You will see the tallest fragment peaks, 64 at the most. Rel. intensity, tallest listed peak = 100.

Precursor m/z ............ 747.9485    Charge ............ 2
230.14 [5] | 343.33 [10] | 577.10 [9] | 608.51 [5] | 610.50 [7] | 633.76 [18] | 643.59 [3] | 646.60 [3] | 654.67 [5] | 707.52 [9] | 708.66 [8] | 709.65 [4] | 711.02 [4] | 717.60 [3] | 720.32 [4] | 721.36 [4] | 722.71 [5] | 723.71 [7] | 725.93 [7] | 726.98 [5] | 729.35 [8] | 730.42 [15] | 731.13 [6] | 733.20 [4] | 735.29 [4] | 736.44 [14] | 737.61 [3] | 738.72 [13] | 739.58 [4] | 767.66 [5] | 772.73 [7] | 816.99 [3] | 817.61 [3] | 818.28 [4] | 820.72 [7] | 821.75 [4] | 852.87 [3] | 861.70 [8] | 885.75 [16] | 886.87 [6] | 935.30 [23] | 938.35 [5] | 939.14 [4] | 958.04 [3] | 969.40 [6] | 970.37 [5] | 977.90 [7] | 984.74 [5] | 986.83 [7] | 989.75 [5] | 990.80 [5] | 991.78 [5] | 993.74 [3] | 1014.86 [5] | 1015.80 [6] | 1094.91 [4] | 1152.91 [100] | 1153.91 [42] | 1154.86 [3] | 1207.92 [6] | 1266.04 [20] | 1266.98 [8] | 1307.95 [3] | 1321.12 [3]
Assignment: TQLPAVIEELLLR [99%]
Mods: none | Elemental formula: C68H119N17O20 | Theoretical neutral mass: 1493.8817 Da | Precursor mass error: +0.5 ppm | Cleavages seen: 9 of 12 | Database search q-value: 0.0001 | Measured neutral mass: 1493.882 Da | Order not shown by the fragments: T1-Q2, P4-A5, E9-L10
Marked peaks: 343.33 (b3), 577.10 (y10^2), 610.50 (b6), 633.76 (y11^2), 643.59 (y5), 723.71 (b7), 772.73 (y6), 852.87 (b8), 885.75 (y7), 886.87 (y7 isotope), 984.74 (y8), 1094.91 (b10), 1152.91 (y10), 1153.91 (y10 isotope), 1207.92 (b11), 1266.04 (y11), 1266.98 (y11 isotope), 1321.12 (b12)

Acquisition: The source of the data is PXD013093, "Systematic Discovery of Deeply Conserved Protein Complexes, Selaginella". Taxon: Selaginella moellendorffii. The sample: run type: fraction series; material: green tissue; extract: native protein extract, size exclusion chromatography; fraction: SEC fraction 20. The peptides come from proteins digested with trypsin. The spectra were recorded on Orbitrap Fusion Lumos. Low-resolution MS/MS; allow 0.5 m/z on fragment masses.